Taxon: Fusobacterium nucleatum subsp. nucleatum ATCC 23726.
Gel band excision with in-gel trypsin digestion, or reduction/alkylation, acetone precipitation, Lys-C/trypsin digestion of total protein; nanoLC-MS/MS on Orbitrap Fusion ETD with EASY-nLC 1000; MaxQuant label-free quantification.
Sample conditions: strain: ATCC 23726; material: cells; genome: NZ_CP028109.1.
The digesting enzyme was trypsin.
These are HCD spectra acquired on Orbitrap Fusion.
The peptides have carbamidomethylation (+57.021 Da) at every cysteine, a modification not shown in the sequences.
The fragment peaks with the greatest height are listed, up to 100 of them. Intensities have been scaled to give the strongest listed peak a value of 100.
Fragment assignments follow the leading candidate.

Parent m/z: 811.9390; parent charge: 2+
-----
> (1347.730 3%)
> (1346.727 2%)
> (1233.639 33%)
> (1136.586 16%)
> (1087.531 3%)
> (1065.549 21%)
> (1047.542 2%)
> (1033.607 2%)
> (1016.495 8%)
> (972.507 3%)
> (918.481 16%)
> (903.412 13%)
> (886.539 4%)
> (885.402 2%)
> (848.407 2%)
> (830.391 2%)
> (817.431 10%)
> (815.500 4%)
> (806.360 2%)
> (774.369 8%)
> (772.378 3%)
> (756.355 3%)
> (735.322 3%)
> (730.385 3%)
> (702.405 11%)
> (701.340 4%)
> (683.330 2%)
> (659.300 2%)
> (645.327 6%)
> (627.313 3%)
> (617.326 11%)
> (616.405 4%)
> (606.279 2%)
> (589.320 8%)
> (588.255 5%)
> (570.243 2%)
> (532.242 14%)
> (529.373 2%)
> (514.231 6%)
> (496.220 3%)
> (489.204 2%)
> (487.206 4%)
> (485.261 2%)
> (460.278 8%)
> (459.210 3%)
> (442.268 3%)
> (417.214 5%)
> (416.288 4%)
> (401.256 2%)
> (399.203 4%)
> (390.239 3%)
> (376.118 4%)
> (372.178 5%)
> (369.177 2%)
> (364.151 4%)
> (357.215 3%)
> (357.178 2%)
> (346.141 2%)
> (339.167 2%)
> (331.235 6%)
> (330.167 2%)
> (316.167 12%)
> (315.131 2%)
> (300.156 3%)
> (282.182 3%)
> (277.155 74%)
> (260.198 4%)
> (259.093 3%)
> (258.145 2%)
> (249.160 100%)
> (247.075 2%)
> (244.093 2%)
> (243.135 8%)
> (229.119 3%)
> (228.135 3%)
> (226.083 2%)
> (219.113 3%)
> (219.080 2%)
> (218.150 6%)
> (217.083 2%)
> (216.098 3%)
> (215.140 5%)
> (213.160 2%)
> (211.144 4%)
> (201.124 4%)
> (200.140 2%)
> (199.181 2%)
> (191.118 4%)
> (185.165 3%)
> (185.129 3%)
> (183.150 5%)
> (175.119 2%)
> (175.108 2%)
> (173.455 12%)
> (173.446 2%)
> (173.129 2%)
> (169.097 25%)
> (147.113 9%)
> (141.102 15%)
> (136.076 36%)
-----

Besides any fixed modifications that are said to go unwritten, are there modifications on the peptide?
Nope.

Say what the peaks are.
136.076 → imm(Y)
141.102 → int PA-CO
147.113 → y1
169.097 → int PA
183.150 → int LP-CO
185.129 → int LA
191.118 → int AF-CO
200.140 → y2-H2O
201.124 → y2-NH3
211.144 → int LP
215.140 → int LE-CO
217.083 → int TD
218.150 → y2
219.113 → int AF
229.119 → int DL
243.135 → int LE
249.160 → a2
259.093 → int EE
277.155 → b2
282.182 → int LPA
316.167 → int PAF
330.167 → int TDL
331.235 → y3
346.141 → int FTD-H2O
364.151 → int FTD
372.178 → int LEE
390.239 → b3
417.214 → int PAFT
442.268 → y4-H2O
459.210 → int TDLE
460.278 → y4
485.261 → int LEEL
487.206 → int DLEE
532.242 → int PAFTD
589.320 → y5
617.326 → y11++
645.327 → int PAFTDL
702.405 → y6
817.431 → y7
918.481 → y8
1047.542 → y9-H2O
1065.549 → y9
1136.586 → y10
1233.639 → y11
1346.727 → y12
1347.730 → y12 M+1

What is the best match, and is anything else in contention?
IYLPAFTDLEELAK
Match probability: 0.99
Alternative assignments: nothing close

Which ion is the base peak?
At m/z 249.160: a2, corresponding to the first 2 residues (IY), charge 1+, minus CO.